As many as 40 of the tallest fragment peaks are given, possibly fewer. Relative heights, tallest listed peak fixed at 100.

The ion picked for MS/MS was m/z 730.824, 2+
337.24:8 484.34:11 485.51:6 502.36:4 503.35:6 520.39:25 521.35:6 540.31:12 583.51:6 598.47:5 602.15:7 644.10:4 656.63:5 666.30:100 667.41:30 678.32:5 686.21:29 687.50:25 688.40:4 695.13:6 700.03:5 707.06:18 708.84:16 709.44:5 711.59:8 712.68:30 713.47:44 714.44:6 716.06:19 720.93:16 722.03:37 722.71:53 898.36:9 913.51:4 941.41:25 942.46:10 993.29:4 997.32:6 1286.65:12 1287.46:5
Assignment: SSTGAVTWESGSNR and a sodium ion in place of a proton (+21.982 Da), position not fixed by the fragments
Match probability: 40%
Measured neutral mass: 1459.633 Da
Fragment ions:
337.24 8 n/a
484.34 11 n/a
485.51 6 n/a
502.36 4 y5-H2O
503.35 6 n/a
520.39 25 y5
521.35 6 y5 iso1
540.31 12 n/a
583.51 6 n/a
598.47 5 n/a
602.15 7 n/a
644.10 4 y12^2
656.63 5 n/a
666.30 100 n/a
667.41 30 n/a
678.32 5 n/a
686.21 29 n/a
687.50 25 y13^2
688.40 4 n/a
695.13 6 n/a
700.03 5 n/a
707.06 18 n/a
708.84 16 n/a
709.44 5 n/a
711.59 8 n/a
712.68 30 n/a
713.47 44 n/a
714.44 6 n/a
716.06 19 n/a
720.93 16 n/a
722.03 37 precursor-H2O^2
722.71 53 precursor-NH3^2
898.36 9 n/a
913.51 4 a9
941.41 25 b9
942.46 10 b9 iso1
993.29 4 n/a
997.32 6 n/a
1286.65 12 y12 or b13
1287.46 5 n/a

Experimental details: Organism(s): Serendipita vermifera MAFF 305830. Sample details: method: 2D LC-MS/MS, LTQ Orbitrap. enzyme=trypsin. Fragments were measured at unit resolution, so match them within 0.5 m/z.